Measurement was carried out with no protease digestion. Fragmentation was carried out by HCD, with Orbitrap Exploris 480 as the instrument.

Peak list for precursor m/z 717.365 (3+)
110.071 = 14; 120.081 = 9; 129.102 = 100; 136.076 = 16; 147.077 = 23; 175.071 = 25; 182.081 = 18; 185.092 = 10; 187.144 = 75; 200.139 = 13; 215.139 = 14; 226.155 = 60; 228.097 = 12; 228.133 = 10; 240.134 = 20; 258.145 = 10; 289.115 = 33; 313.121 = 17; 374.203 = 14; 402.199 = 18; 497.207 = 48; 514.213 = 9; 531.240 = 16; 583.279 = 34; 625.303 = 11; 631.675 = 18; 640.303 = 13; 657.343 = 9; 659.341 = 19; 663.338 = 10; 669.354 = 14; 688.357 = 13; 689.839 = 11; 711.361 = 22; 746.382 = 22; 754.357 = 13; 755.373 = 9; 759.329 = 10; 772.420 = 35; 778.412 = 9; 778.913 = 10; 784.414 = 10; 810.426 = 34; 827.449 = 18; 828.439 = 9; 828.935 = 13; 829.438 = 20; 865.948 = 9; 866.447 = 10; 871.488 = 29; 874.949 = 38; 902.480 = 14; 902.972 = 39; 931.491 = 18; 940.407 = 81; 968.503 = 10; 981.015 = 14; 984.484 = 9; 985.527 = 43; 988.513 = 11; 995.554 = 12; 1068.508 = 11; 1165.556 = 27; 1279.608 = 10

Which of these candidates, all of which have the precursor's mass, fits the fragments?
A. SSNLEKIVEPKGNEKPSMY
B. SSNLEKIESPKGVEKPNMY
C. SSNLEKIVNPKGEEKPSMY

Answer: C
The b and y ion matches total 21 for A, 14 for B and 25 for C.

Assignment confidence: high
Peak annotations:
136.076: imm Y
147.077: a2
175.071: b2
182.081: y1
185.092: internal PS
200.139: internal NL-CO
226.155: internal PK
228.133: internal NL
240.134: internal EK-H2O
258.145: internal EK
289.115: b3
313.121: y2
374.203: a4
402.199: b4
497.207: y4
514.213: b5-NH3
531.240: b5
583.279: y10²⁺
625.303: y5
640.303: y11²⁺
659.341: b6
669.354: internal PKGEEK
688.357: y18³⁺
689.839: y12²⁺
711.361: p-H2O³⁺
746.382: y13²⁺
772.420: b7
810.426: y14²⁺
827.449: b15²⁺
865.948: y15-H2O²⁺
866.447: y15-H2O²⁺ M+1
871.488: b8
874.949: y15²⁺
931.491: y16²⁺
940.407: y8
968.503: b9-NH3
985.527: b9
988.513: y17²⁺
1068.508: y9
1165.556: y10
1279.608: y11